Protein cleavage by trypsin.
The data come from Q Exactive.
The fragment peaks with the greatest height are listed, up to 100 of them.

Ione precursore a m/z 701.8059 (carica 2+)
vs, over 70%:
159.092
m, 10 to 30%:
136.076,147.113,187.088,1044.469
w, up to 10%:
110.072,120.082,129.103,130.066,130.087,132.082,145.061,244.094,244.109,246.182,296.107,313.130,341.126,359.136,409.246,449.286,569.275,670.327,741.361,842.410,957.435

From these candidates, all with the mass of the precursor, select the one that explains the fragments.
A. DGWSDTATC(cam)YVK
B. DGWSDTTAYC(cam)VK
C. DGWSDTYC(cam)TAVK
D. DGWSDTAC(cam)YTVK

A
Matched fragment ions of the b and y series: 10 for A, 8 for B, 7 for C and 8 for D.

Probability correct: 0.99
Peak assignments:
mz,ion
147.113,y1
246.182,y2
409.246,y3
569.275,y4
670.327,y5
741.361,y6
842.410,y7
957.435,y8
1044.469,y9
359.136,b3
129.103,y1-H2O
130.087,y1-NH3
341.126,b3-H2O
145.061,a2
244.109,int(GW)
136.076,Y immonium
159.092,W immonium